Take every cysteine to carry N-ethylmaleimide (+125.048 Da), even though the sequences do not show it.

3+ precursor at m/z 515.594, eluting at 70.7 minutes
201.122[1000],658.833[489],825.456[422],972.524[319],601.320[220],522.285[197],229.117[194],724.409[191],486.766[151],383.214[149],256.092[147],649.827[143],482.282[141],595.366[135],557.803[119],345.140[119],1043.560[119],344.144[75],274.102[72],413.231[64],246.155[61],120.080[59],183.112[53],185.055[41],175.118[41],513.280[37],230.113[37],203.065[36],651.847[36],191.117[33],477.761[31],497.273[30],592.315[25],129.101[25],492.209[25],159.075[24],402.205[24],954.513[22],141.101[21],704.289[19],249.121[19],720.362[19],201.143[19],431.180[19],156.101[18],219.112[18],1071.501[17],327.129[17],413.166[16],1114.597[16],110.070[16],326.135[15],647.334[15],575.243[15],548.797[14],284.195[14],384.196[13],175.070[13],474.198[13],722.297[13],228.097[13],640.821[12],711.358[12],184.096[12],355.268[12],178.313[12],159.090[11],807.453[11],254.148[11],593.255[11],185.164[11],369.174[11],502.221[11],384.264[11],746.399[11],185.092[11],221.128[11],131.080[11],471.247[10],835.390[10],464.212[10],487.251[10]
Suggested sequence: DLDSAAFTELVHAR
P(correct): 0.99
Elemental formula: C67H105N19O23
Monoisotopic mass: 1543.7631 Da
Share of listed intensity explained: 89%
Bond coverage: 12 of 13
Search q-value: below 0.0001
Cleavage: one end was not made by the enzyme
What each peak is:
mz,ion
201.122,a2
658.833,y12^2
825.456,y7
972.524,y8
601.320,y11^2
522.285,y9^2
229.117,b2
724.409,y6
486.766,y8^2
383.214,y3
256.092,int(DSA-H2O)
649.827,y12-H2O^2
482.282,y4
595.366,y5
557.803,y10^2
345.140,int(DSAA)
1043.560,y9
344.144,b3
274.102,int(DSA)
413.231,y7^2
246.155,y2
120.080,immonium F
185.055,int(DS-H2O)
175.118,y1
513.280,y9-H2O^2
230.113,int(SAA)
203.065,int(DS)
191.117,int(AF-CO)
477.761,y8-H2O^2
592.315,y11-H2O^2
159.075,int(SA)
954.513,y8-H2O
249.121,int(FT)
431.180,b4
219.112,int(AF)
413.166,b4-H2O
1114.597,y10
110.070,immonium H
326.135,b3-H2O
548.797,y10-H2O^2
175.070,int(DS-CO)
807.453,y7-H2O
221.128,int(FT-CO)
131.080,int(SA-CO)

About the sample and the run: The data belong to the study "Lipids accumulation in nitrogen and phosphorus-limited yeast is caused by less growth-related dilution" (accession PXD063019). Organisms in this study: Yarrowia lipolytica and Rhodotorula toruloides. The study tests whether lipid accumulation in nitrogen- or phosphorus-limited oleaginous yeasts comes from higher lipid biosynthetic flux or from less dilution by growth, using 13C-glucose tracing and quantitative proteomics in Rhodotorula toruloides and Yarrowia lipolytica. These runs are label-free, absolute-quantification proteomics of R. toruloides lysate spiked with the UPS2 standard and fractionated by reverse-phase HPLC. Sample details: strain: IFO0880; material: cells; method: label-free data-dependent acquisition, Orbitrap Fusion Lumos. Proteins were digested with trypsin. Fragmentation method: HCD.